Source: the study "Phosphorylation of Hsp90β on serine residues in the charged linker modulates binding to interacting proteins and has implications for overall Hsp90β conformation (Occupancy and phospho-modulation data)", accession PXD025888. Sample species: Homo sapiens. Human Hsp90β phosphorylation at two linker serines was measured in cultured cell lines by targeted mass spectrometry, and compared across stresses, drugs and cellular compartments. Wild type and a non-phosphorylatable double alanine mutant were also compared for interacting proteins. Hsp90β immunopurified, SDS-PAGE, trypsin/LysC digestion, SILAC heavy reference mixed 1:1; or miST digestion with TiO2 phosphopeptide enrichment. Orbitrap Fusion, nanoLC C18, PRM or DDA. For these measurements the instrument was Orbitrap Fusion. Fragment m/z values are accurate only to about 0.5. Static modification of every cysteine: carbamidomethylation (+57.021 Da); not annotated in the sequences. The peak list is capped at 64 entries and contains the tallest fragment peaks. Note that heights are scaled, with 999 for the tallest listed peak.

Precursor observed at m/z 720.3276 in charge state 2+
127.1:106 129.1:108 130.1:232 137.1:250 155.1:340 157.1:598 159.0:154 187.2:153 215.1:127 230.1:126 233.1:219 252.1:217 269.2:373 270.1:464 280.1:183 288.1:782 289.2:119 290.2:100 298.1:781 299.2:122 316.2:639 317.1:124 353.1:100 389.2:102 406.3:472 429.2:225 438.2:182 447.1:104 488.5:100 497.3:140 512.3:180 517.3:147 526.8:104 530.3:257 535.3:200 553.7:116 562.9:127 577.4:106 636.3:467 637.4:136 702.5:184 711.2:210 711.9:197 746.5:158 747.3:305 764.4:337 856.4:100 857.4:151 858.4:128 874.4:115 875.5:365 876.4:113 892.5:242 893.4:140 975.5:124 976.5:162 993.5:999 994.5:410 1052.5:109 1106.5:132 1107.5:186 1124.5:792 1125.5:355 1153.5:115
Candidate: EWMTQQTEHNK(+8.01) - 0.99
Molecular formula: C54[13C]6H90N16[15N]2O21S; Theoretical neutral mass: 1438.6391 Da; Mass error: +1.1 ppm; Share of listed intensity explained: 69%; Observed mass: 1438.641 Da; Residues whose order the peaks leave open: E1-W2
Peak assignments:
993.5 → y8
1124.5 → y9
288.1 → a2
298.1 → b2-H2O
316.2 → b2
406.3 → y3
636.3 → y5
994.5 → y8 13C
269.2 → y2
875.5 → y7-NH3
1125.5 → y9 13C
155.1 → y1
764.4 → y6
747.3 → y6-NH3
530.3 → b4-H2O
137.1 → y1-H2O
892.5 → y7
429.2 → b3-H2O
252.1 → y2-NH3
535.3 → y4
1107.5 → y9-NH3
976.5 → y8-NH3
159.0 → immonium W
517.3 → y4-H2O
497.3 → y8++
893.4 → y7 13C
637.4 → y5 13C
1106.5 → y9-H2O
562.9 → y9++
975.5 → y8-H2O
1153.5 → b9-H2O
874.4 → y7-H2O
876.4 → y7-NH3 13C
447.1 → b3
389.2 → y3-NH3